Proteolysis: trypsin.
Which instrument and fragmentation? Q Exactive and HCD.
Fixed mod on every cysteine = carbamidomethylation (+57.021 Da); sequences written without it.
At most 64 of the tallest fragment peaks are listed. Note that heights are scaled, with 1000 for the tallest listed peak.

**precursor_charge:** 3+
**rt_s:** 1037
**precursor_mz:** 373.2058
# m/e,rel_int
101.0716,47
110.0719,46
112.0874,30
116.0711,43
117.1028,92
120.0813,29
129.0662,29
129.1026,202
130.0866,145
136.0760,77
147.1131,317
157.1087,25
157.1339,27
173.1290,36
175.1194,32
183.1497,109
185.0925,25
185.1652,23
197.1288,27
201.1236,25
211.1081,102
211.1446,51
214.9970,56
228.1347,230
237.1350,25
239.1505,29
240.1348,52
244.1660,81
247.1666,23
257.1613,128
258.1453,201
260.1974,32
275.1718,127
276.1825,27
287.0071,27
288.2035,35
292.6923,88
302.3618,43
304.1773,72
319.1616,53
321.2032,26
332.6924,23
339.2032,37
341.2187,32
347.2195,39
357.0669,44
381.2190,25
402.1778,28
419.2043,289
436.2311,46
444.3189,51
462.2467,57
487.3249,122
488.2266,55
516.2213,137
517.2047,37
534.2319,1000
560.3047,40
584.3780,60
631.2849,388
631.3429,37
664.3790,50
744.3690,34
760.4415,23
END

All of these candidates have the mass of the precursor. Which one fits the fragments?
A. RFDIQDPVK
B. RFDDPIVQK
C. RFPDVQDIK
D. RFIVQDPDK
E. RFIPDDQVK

Which one? B, RFDDPIVQK.

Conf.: 99%
Ion assignments: 101.07 -> Imm-Q, 112.09 -> Imm-R-NH3, 120.08 -> Imm-F, 129.10 -> y1-H2O, 130.09 -> y1-NH3, 147.11 -> y1, 183.15 -> internal PI-CO, 211.14 -> internal PI, 228.13 -> internal VQ, 244.17 -> y4 2+, 257.16 -> y2-H2O, 258.15 -> y2-NH3, 275.17 -> y2, 276.18 -> a2, 292.69 -> y5 2+, 304.18 -> b2, 341.22 -> internal IVQ, 402.18 -> b3-NH3, 419.20 -> b3, 487.32 -> y4, 516.22 -> b4-H2O, 517.20 -> b4-NH3, 534.23 -> b4, 584.38 -> y5, 631.28 -> b5, 744.37 -> b6